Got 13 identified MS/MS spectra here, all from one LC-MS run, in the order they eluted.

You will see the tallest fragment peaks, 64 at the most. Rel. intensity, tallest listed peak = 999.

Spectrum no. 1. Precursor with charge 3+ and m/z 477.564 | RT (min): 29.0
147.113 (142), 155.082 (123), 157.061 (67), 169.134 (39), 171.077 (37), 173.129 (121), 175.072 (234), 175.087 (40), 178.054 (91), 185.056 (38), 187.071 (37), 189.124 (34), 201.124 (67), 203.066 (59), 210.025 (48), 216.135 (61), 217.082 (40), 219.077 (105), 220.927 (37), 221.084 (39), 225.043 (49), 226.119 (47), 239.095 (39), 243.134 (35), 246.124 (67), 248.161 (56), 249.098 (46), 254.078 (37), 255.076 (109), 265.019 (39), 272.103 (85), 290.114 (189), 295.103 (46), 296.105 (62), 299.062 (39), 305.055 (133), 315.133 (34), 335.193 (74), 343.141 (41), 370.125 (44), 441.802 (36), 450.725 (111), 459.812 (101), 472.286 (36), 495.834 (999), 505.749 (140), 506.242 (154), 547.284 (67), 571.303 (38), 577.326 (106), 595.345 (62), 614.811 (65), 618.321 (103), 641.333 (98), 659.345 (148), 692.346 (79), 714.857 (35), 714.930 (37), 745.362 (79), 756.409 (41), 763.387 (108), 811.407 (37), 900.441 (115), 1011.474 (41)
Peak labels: y1 147.113, y2 248.161, y3 335.193, y5 577.326, y6 692.346, y7 763.387, y8 900.441, y8^2 450.725, y10^2 571.303, y11^2 614.811, b2 203.066, y9-NH3 1011.474, y9-H2O^2 505.749, y9-NH3^2 506.242, b2-H2O 185.056, a2 175.072
Top hit: DSSIQHADLESTK
Match probability: 99%

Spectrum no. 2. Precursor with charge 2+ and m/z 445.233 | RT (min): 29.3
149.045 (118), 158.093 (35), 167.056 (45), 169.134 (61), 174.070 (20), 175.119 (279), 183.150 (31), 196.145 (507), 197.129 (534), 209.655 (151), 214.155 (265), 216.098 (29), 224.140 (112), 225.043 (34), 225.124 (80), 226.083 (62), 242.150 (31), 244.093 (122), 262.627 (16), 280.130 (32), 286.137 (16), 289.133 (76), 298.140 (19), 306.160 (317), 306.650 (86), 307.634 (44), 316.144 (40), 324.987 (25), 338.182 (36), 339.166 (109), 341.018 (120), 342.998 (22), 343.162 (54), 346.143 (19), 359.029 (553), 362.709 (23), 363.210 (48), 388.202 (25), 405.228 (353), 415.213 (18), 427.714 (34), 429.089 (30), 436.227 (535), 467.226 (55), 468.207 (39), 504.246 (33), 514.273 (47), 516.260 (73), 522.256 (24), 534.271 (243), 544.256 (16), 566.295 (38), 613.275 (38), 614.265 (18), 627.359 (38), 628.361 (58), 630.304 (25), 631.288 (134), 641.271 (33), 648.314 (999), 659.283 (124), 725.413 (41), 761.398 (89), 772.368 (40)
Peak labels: y1 175.119, y2 306.160, y3 405.228, y4 534.271, y5 648.314, y6 761.398, b2 242.150, y1-NH3 158.093, y2-NH3 289.133, y3-NH3 388.202, y4-H2O 516.260, y5-H2O 630.304, y5-NH3 631.288, y5-NH3^2 316.144, b2-H2O 224.140, b2-NH3 225.124, b3-H2O 338.182, b3-NH3 339.166, b4-H2O 467.226, b4-NH3 468.207, b5-H2O 566.295, a2 214.155, parent-H2O^2 436.227, internal NE-CO 216.098, internal NE-H2O 226.083, internal NE 244.093, internal NEV 343.162
Top hit: QINEVMR
Match probability: 99%

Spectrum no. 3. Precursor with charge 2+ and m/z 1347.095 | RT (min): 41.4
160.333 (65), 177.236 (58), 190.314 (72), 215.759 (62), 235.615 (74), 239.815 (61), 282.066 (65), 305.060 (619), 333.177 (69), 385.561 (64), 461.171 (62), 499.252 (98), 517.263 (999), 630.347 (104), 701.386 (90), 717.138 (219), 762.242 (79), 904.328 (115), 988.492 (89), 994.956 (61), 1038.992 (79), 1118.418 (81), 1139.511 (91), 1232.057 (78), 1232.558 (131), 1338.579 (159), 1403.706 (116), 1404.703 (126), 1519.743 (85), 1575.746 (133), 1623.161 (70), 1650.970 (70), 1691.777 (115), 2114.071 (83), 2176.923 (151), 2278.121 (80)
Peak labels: y3 333.177, y5 517.263, y6 630.347, y7 701.386, y10 988.492, y14 1403.706, y16 1575.746, y23^2 1139.511, y25^2 1232.057, b9 904.328, b11 1118.418, b22 2176.923, y5-H2O 499.252, parent-NH3^2 1338.579, y25^2 isotope 1232.558, y14 isotope 1404.703
Top hit: DDGQSDSQAVDGDGKTEASEALPSEGK
Match probability: 90%

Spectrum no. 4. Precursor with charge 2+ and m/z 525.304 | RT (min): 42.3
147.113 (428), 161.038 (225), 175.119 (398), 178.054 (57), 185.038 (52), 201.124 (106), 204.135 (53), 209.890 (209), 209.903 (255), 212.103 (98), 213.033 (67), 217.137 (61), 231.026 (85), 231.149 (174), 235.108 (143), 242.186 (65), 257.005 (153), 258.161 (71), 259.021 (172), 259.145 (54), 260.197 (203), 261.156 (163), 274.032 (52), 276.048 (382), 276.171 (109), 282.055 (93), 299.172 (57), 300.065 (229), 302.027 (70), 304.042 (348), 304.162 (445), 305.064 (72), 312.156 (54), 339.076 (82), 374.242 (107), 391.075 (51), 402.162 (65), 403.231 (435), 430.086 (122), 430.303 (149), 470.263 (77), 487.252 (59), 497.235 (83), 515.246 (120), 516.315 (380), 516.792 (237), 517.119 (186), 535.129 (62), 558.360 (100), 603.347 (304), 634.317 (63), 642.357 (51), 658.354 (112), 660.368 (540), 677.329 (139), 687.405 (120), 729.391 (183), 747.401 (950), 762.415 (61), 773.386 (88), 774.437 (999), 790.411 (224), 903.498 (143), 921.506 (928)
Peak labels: y1 147.113, y2 260.197, y4 430.303, y5 558.360, y6 687.405, y7 774.437, y8 921.506, b2 276.171, b6 677.329, b7 790.411, b8 903.498, y2-H2O 242.186, b2-H2O 258.161, b2-NH3 259.145, b7-NH3 773.386, a7 762.415, parent-NH3^2 516.792, internal QGL 299.172, internal SEQG 402.162
Top hit: KFSEQGLLK
Match probability: 99%

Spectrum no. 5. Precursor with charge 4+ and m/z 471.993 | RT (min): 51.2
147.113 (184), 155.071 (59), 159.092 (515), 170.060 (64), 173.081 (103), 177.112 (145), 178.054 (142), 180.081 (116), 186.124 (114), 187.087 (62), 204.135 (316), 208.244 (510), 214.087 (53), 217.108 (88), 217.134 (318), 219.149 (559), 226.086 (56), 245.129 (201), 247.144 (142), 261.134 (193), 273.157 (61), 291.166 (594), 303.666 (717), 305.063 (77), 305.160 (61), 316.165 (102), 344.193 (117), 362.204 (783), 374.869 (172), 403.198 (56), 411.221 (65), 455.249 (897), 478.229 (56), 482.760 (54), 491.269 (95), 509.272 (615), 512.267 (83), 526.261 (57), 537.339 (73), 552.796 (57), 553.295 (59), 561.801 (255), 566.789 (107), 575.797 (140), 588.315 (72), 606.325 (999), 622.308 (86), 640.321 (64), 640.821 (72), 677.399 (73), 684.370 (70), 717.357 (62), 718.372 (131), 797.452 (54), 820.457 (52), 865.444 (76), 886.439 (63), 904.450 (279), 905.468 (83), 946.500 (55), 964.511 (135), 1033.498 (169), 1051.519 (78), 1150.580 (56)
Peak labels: y1 147.113, y2 204.135, y3 291.166, y4 362.204, y5 509.272, y6 606.325, y6^2 303.666, b2 247.144, b7 820.457, b9 964.511, b9^2 482.760, b10^2 575.797, b11^2 640.321, y2-H2O 186.124, y3-H2O 273.157, y4-H2O 344.193, y6-H2O 588.315, y7-H2O 717.357, b9-H2O 946.500, b10-H2O^2 566.789, a2 219.149, internal PF-CO 217.134, internal PF 245.129, internal PFA 316.165, internal PFAS 403.198, W immonium 159.092, b11^2 isotope 640.821
Top hit: VFKKTSEGSWEPFASGK
Match probability: 99%

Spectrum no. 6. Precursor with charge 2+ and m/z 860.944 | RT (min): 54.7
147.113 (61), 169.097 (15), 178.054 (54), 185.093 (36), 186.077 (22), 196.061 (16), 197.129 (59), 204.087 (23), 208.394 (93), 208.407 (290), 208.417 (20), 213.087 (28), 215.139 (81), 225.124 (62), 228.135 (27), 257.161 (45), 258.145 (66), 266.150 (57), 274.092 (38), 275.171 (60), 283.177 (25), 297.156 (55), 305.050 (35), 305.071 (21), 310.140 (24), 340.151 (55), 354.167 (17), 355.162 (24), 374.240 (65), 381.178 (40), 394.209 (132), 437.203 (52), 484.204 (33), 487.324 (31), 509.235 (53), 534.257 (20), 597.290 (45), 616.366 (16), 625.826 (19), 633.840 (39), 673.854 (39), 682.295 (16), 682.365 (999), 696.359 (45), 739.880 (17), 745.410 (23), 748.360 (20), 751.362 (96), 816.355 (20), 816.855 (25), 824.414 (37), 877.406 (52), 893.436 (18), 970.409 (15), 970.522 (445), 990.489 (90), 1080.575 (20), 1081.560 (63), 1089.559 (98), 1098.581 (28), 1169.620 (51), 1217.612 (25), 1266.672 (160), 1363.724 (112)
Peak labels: y1 147.113, y2 275.171, y3 374.240, y4 487.324, y5 616.366, y6 745.410, y8 970.522, y9 1098.581, y10 1169.620, y11 1266.672, y11^2 633.840, y12 1363.724, y12^2 682.365, y13^2 739.880, b7 751.362, y2-H2O 257.161, y2-NH3 258.145, y9-H2O 1080.575, y9-NH3 1081.560, y12-NH3^2 673.854, b2-H2O 225.124, b3-H2O 340.151, b4-H2O 437.203, b5-H2O 534.257, a2 215.139, internal PA 169.097, internal DP-CO 185.093, internal DP 213.087, internal VQ 228.135, internal PPA 266.150, internal PAQ 297.156, internal DPP 310.140, internal PQE 355.162, internal DPPA 381.178, internal PPAQ 394.209, internal PQEE 484.204, internal PQEEI 597.290, internal PQEEIV 696.359
Top hit: EIDPPAQPQEEIVQK
Match probability: 99%

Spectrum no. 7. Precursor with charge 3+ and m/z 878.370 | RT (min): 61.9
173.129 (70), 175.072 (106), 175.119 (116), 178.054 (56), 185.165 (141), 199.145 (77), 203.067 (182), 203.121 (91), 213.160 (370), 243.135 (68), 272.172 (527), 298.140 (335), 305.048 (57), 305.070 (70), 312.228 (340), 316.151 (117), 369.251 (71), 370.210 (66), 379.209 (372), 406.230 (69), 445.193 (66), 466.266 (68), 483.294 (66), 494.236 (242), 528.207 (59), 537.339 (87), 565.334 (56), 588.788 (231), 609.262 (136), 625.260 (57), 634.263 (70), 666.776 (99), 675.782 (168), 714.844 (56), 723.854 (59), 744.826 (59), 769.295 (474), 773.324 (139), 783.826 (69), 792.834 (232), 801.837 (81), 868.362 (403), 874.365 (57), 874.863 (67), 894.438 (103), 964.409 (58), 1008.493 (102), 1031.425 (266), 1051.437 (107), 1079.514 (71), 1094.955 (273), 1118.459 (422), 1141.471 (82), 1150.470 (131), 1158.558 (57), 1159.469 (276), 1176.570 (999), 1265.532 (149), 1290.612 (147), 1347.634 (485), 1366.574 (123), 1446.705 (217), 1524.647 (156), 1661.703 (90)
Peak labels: y1 175.119, y3 379.209, y4 494.236, y5 609.262, y6 769.295, y7 868.362, y8 1031.425, y9 1118.459, y10 1265.532, y11 1366.574, y13 1524.647, y14 1661.703, y16^2 964.409, y18^2 1051.437, y19^2 1094.955, y20^2 1159.469, y20^3 773.324, b2 203.067, b3 316.151, b4 445.193, b12^2 634.263, b15^2 801.837, y20-H2O^2 1150.470, b3-H2O 298.140, b12-H2O^2 625.260, b13-H2O^2 675.782, b15-H2O^2 792.834, b16-H2O^2 874.365, a2 175.072, internal IE 243.135, b16-H2O^2 isotope 874.863
Top hit: DSIESSSHEHGTTFSYVC(+57.02)DDGFR
Match probability: 99%

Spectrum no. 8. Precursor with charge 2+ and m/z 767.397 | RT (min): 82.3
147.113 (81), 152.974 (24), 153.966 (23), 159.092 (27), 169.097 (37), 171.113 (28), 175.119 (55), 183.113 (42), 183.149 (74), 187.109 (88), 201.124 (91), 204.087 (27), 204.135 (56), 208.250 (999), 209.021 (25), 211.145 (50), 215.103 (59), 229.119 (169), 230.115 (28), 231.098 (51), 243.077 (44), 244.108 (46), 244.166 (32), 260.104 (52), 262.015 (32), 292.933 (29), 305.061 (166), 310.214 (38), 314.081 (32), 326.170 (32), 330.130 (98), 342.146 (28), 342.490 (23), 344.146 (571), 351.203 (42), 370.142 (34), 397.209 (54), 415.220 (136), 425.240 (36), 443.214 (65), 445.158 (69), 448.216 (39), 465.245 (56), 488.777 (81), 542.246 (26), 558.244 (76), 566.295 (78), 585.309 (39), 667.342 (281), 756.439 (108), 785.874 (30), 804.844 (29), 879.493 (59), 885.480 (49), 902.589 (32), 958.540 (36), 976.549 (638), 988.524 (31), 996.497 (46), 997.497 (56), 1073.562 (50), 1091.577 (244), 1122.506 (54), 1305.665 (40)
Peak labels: y1 147.113, y2 204.135, y3 351.203, y4 465.245, y5 566.295, y6 667.342, y8 879.493, y9 976.549, y9^2 488.777, y10 1091.577, y12 1305.665, b2 229.119, b3 344.146, b4 443.214, b5 558.244, y2-NH3 187.109, y4-NH3 448.216, y9-H2O 958.540, y10-H2O 1073.562, a2 201.124, a4 415.220, internal PL-CO 183.149, internal PL 211.145, internal DV 215.103, internal PLV 310.214, internal DPL 326.170, internal DDV 330.130, internal VDPL 425.240, internal DDVD 445.158
Top hit: LDDVDPLVTTNFGK
Match probability: 99%

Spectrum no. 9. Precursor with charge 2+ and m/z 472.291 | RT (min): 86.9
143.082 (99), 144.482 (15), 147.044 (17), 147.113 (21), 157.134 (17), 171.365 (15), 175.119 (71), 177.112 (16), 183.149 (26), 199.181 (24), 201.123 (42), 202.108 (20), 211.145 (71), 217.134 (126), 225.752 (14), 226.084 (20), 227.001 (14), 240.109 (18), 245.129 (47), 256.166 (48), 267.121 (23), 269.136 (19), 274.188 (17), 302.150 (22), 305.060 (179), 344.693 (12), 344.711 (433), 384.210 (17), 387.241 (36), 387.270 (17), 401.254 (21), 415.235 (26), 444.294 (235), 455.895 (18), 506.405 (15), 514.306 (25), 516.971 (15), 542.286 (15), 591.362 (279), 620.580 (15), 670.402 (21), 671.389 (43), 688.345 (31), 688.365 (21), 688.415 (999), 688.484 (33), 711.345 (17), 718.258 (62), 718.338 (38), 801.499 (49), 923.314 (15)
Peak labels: y1 175.119, y2 274.188, y3 387.270, y4 444.294, y5 591.362, y6 688.415, y6^2 344.711, y7 801.499, y7^2 401.254, b2 143.082, b3 256.166, y6-NH3 671.389, internal LP-CO 183.149, internal LP 211.145, internal PF-CO 217.134, internal PF 245.129, internal PFG 302.150, internal LPFG 415.235, internal PFGLV 514.306
Top hit: AALPFGLVR
Match probability: 99%

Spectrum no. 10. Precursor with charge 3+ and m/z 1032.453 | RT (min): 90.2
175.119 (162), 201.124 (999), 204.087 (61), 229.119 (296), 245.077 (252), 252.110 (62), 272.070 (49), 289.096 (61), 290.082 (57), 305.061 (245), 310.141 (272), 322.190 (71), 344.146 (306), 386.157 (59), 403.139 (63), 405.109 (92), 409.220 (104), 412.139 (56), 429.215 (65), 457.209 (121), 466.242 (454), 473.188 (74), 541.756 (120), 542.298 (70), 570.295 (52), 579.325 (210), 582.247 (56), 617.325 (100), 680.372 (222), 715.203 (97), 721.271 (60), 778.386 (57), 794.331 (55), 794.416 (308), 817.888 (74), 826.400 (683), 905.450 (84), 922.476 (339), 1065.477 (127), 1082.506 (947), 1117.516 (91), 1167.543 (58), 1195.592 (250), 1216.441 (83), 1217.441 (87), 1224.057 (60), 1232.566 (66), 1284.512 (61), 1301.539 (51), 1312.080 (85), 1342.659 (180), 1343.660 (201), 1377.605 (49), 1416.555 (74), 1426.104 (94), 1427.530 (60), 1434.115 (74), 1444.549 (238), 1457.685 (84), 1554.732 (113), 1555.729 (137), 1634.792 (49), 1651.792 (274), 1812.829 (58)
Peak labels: y1 175.119, y2 322.190, y3 409.220, y4 466.242, y5 579.325, y6 680.372, y7 794.416, y8 922.476, y9 1082.506, y9^2 541.756, y10 1195.592, y11 1342.659, y12 1457.685, y13 1554.732, y14 1651.792, y14^2 826.400, y20^2 1167.543, y22^2 1312.080, y24^2 1434.115, b2 229.119, b3 344.146, b4 473.188, b11 1284.512, b12 1444.549, y8-NH3 905.450, y9-NH3 1065.477, y14-NH3^2 817.888, b12-NH3 1427.530, a2 201.124, a12 1416.555, internal DE 245.077, internal HN 252.110, internal EC(+57.02)-H2O 272.070, internal C(+57.02)Q 289.096, internal EC(+57.02) 290.082, internal PPD 310.141, internal C(+57.02)QN 403.139, internal DEC(+57.02) 405.109, internal HNC(+57.02) 412.139, internal PPDF 457.209, internal PPDFI 570.295, y11 isotope 1343.660, y13 isotope 1555.729
Top hit: DIDEC(+57.02)ETGIHNC(+57.02)PPDFIC(+57.02)QNTLGSFR
Match probability: 99%

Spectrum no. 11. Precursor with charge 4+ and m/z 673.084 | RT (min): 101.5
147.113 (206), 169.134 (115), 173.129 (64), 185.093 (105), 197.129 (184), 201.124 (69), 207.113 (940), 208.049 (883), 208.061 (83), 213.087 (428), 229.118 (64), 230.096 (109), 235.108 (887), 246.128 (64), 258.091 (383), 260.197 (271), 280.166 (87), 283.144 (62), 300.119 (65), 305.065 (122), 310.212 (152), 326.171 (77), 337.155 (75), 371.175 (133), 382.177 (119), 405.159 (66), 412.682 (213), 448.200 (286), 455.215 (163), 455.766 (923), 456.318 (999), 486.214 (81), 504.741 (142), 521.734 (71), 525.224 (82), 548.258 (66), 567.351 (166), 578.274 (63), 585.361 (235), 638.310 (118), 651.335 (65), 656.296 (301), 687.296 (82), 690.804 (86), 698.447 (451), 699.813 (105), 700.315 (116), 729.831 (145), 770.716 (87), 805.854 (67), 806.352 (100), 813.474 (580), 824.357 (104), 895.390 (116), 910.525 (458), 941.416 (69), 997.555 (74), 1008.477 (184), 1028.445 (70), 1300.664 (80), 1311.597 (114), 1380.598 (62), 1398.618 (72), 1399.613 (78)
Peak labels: y1 147.113, y2 260.197, y4 456.318, y5 585.361, y6 698.447, y7 813.474, y8 910.525, y8^2 455.766, y9 997.555, y12 1300.664, b2 235.108, b3 382.177, y5-H2O 567.351, b13-H2O^2 729.831, a2 207.113, internal PV-CO 169.134, internal IS-CO 173.129, internal SP 185.093, internal PV 197.129, internal IS 201.124, internal PD 213.087, internal DL 229.118, internal PC(+57.02)-CO 230.096, internal PC(+57.02) 258.091, internal DSP 300.119, internal PVL 310.212, internal PDL 326.171, internal PC(+57.02)I 371.175, internal FPC(+57.02) 405.159, internal PDLE 455.215, internal PDLEPV 651.335, internal PC(+57.02)IGC(+57.02)V 687.296
Top hit: AYFPC(+57.02)IGC(+57.02)VHAISTDSPDLEPVLK
Match probability: 90%

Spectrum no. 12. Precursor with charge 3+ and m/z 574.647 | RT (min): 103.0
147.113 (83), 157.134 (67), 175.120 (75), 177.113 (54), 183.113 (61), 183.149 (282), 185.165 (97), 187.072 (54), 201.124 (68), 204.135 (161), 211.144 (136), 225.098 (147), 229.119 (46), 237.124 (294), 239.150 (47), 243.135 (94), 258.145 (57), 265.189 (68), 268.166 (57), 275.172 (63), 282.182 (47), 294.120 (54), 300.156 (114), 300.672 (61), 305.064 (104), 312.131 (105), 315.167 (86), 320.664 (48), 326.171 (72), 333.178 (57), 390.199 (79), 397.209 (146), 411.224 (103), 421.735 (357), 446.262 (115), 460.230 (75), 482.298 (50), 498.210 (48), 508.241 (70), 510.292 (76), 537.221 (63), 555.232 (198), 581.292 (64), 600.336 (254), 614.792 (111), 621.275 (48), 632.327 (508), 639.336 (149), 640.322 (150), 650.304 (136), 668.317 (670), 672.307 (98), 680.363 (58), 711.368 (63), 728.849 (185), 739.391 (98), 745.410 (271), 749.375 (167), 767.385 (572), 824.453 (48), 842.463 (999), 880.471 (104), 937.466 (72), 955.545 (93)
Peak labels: y1 147.113, y2 204.135, y3 333.178, y4 446.262, y6 632.327, y7 745.410, y8 842.463, y8^2 421.735, y9 955.545, b2 225.098, b3 312.131, b4 498.210, b5 555.232, b6 668.317, b7 767.385, b8 880.471, y3-H2O 315.167, y8-H2O 824.453, b3-H2O 294.120, b5-H2O 537.221, b6-H2O 650.304, b7-H2O 749.375, a6 640.322, a7 739.391, internal LP-CO 183.149, internal GE 187.072, internal LP 211.144, internal EL 243.135, internal PLG 268.166, internal LGE 300.156, internal PLGE 397.209, internal PLGEL 510.292, internal PLGELE 639.336
Top hit: SHSWGIVLPLGELEGK
Match probability: 99%

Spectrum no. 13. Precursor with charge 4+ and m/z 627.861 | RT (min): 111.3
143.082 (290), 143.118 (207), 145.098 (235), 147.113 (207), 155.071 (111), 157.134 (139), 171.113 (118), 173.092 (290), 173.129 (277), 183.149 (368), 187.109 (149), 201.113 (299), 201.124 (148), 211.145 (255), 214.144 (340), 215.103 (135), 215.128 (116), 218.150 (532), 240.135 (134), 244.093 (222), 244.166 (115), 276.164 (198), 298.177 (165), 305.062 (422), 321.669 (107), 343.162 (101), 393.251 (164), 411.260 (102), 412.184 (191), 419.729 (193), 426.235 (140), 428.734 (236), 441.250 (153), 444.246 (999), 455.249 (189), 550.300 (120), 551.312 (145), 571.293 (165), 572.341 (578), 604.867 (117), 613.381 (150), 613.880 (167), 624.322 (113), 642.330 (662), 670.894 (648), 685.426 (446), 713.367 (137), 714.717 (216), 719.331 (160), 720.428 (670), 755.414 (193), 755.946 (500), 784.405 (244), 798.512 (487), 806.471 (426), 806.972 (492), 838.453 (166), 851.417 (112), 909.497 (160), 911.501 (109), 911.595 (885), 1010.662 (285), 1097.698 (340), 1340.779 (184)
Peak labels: y1 147.113, y2 218.150, y4 444.246, y5 572.341, y6 685.426, y7 798.512, y8 911.595, y9 1010.662, y10 1097.698, y11^2 613.381, y12 1340.779, y12^2 670.894, y13^2 720.428, y14^2 755.946, y15^2 806.471, b2 143.082, b3 240.135, b7 713.367, b8 784.405, y2-NH3 201.124, y4-H2O 426.235, y11-NH3^2 604.867, internal AV-CO 143.118, internal TA-CO 145.098, internal AV 171.113, internal TA 173.092, internal PL-CO 183.149, internal SV 187.109, internal PL 211.145, internal VD 215.103, internal DQ 244.093, internal PLS 298.177, internal VDQ 343.162, internal PLSL 411.260, internal PLSLC(+57.02) 571.293, internal PLSLC(+57.02)A 642.330, y11^2 isotope 613.880, y15^2 isotope 806.972
Top hit: AAPLSLC(+57.02)ALTAVDQSVLLLKPEAK
Match probability: 99%

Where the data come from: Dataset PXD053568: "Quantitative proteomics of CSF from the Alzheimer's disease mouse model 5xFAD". Sample source (organism): Mus musculus. Experimental condition: material: cerebrospinal fluid. The peptides result from digestion with trypsin. Fragmentation was carried out by HCD, with Q Exactive HF as the instrument.